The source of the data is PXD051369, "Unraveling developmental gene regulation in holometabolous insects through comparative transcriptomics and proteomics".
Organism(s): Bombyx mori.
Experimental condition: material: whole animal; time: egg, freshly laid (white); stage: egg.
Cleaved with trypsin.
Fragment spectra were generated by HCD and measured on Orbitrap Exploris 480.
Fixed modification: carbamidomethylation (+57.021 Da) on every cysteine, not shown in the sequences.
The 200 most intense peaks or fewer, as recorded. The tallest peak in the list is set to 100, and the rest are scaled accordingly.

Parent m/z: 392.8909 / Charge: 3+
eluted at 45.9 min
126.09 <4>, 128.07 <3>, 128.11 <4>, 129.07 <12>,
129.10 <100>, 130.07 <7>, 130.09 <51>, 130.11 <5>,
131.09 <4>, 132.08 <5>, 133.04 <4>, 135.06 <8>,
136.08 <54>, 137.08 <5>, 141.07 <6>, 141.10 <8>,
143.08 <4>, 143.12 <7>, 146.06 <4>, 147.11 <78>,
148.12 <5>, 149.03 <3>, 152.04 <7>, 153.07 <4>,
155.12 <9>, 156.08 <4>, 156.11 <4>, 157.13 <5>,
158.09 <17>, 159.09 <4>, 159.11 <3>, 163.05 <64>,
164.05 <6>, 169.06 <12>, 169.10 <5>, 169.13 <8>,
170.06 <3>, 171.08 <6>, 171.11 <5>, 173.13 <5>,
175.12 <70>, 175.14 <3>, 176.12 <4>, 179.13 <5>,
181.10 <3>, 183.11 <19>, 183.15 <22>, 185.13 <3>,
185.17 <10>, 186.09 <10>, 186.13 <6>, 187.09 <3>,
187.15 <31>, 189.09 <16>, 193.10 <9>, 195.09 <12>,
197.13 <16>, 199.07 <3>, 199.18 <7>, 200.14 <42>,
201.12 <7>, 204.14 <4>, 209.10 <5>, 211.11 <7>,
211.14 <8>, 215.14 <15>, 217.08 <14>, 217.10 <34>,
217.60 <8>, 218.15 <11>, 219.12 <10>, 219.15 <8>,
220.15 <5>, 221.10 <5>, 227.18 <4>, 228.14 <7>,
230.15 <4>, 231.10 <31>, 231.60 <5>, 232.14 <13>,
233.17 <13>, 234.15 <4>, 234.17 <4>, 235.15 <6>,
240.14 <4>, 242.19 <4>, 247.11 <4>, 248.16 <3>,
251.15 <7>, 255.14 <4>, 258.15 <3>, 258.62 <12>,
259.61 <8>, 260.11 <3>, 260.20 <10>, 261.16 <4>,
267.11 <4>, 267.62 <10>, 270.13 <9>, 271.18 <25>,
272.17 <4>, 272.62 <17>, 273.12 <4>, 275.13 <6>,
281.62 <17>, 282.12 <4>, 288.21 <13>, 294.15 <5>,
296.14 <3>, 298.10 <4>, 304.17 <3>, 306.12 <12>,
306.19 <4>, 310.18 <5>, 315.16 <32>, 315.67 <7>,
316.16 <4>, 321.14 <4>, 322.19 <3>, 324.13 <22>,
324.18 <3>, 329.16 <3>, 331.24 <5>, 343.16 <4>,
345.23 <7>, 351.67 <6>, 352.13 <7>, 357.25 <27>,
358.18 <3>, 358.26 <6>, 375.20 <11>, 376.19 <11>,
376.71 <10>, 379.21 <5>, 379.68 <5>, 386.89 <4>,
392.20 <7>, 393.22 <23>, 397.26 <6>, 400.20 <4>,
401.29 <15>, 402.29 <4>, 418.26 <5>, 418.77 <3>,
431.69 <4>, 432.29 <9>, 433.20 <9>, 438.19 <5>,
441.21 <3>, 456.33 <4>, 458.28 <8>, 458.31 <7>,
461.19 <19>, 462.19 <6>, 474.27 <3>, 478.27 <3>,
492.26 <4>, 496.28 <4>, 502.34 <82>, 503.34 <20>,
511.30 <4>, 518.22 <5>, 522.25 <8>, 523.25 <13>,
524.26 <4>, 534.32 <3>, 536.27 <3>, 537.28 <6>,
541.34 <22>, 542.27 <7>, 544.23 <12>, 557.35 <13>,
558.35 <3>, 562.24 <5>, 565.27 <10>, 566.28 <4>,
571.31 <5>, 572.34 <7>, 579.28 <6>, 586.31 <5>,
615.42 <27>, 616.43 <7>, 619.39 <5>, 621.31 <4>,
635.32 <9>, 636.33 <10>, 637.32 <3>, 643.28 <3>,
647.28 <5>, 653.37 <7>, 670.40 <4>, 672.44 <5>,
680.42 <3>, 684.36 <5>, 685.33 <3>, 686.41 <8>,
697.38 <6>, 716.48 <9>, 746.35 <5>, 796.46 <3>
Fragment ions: y1-NH3 (158.09), y1 (175.12), y1 iso1 (176.12), b2 (195.09), b4 2+ (231.10), b4 2+ iso1 (231.60), y2-NH3 (271.18), b5-H2O 2+ (272.62), b5-H2O 2+ iso1 (273.12), b5 2+ (281.62), b5 2+ iso1 (282.12), y2 (288.21), a3 (296.14), b3-H2O (306.12), b3 (324.13), b6-H2O 2+ (329.16), b7-H2O 2+ (379.68), precursor-H2O 3+ (386.89), y3 (401.29), y3 iso1 (402.29), y7-H2O 2+ (418.26), y7-H2O 2+ iso1 (418.77), a4 (433.20), b4 (461.19), b4 iso1 (462.19), y4 (502.34), y4 iso1 (503.34), y9-H2O 2+ (511.30), b5-H2O (544.23), b5 (562.24), y5 (615.42), y5 iso1 (616.43), y6 (716.48)
Ranking: {"HGEHTITILR": 0.99}
Monoisotopic mass: 1175.6411 Da | Mass error: +8.3 ppm | Explained intensity: 25% | Bonds covered: 8 of 9 | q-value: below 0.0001 | Source protein: Alpha-methylacyl-CoA racemase (A0A8R2AKG7) | Neutral mass: 1175.651 Da